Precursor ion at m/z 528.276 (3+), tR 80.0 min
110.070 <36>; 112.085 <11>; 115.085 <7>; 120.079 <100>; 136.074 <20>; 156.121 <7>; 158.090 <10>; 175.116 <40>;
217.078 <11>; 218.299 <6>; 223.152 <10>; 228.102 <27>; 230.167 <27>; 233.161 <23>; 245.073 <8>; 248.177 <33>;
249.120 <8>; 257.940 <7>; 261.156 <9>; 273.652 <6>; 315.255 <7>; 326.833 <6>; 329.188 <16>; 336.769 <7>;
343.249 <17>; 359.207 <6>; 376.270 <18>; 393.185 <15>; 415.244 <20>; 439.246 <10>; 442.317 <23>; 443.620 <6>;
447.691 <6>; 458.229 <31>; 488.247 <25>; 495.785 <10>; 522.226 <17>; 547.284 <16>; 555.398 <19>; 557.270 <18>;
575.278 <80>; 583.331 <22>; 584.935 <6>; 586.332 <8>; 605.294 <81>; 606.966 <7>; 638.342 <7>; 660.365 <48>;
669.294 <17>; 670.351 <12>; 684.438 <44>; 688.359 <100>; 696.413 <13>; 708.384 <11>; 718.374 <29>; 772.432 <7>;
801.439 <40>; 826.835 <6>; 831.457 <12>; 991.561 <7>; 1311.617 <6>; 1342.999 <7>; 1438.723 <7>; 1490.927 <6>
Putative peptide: [TMT6plex]-EESLLLFEAM[Oxidation]R
Estimated confidence: confident
PTMs: a TMT 6/10/11-plex tag on the N-terminus and oxidation on M10
Calculated monoisotopic mass: 1581.8275 Da
Explained intensity: 59%
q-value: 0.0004
Stretches of unproven order: A9-M10
Labelled peaks: 175.116 = y1 +R, 393.185 = y3 +AM[Oxidation], 522.226 = y4 +E, 669.294 = y5 +F, 359.207 = b1 +[TMT6plex]-E, 488.247 = b2 +E, 575.278 = b3 +S, 688.359 = b4 +L, 801.439 = b5 +L, 158.090 = y1-NH3, 329.188 = y3-CH4SO, 458.229 = y4-CH4SO, 605.294 = y5-CH4SO, 718.374 = y6-CH4SO, 831.457 = y7-CH4SO, 557.270 = b3-H2O, 670.351 = b4-H2O, 547.284 = a3, 660.365 = a4, 112.085 = R-NH3 immonium, 120.079 = F immonium, 230.167 = whole tag

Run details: In terms of species, the sample is from Mus musculus. Sample conditions: run type: fraction series; material: striatum; mixed conditions: vehicle + L-dopa and sitagliptin + L-dopa; fraction: fraction 11. Proteins were subjected to digestion with trypsin. Instrument used: Orbitrap Exploris 240. Fragmentation used: HCD.